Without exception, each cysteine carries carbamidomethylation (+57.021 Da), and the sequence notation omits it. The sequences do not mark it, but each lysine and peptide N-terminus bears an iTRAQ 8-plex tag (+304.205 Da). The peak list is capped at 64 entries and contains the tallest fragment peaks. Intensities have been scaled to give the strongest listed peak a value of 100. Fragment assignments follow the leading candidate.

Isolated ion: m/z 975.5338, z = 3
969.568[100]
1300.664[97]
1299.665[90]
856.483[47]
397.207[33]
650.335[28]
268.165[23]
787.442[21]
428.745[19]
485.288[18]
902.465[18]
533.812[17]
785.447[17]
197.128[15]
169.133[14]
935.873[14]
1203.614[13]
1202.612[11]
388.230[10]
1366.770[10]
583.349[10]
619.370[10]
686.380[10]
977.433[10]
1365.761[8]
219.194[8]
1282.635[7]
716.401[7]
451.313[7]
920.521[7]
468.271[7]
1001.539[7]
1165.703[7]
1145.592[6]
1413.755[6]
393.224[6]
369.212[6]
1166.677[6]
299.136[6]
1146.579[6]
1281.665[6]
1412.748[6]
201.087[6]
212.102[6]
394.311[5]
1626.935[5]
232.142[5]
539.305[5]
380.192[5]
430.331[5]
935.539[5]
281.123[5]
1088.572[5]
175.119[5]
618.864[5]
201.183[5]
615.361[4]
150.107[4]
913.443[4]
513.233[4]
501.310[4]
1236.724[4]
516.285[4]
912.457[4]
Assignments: y1 at 175.119 | y2 at 232.142 | y4 at 388.230 | y5 at 501.310 | y6 at 615.361 | y7 at 716.401 | y8 at 787.442 | y9 at 902.465 | y10 at 1001.539 | y11 at 1088.572 | y12 at 1145.592 | y13 at 1202.612 | y14 at 1299.665 | y14++ at 650.335 | y15 at 1412.748 | b1 at 468.271 | b2 at 539.305 | b3 at 686.380 | b4 at 785.447 | b5 at 856.483 | b6 at 969.568 | b8 at 1165.703 | b9 at 1236.724 | b10 at 1365.761 | y14-H2O at 1281.665 | y14-NH3 at 1282.635 | internal PV-CO at 169.133 | internal PV at 197.128 | internal AE at 201.087 | internal PGG at 212.102 | internal PVA at 268.165 | internal PGGS at 299.136 | internal PVAE at 397.207 | internal PGGSVD at 513.233 | y13 iso1 at 1203.614 | y14 iso1 at 1300.664 | b10 iso1 at 1366.770 | y15 iso1 at 1413.755
Peptide call: YAFVALPVAEFLPGGSVDATNIGVGR (0.99)
Mods: only the fixed ones
Theoretical neutral mass: 2923.5750 Da
Intensity explained: 77%
Bond coverage: 23 of 25
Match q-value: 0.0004
Protein match: DUF1092 family protein (PTTT1_LOCUS55664, A0A8J9T8K6)
Location: 143-168
Order taken from the database: P7-V8, G23-V24

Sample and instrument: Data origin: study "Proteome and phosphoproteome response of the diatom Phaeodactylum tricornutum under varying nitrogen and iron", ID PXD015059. The specimen is from Phaeodactylum tricornutum. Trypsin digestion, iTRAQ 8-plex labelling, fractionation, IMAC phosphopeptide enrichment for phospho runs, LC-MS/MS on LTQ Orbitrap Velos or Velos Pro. Sample conditions: material: cells. Digestion of the proteins employed trypsin. Tandem mass spectra were obtained on LTQ Orbitrap Velos.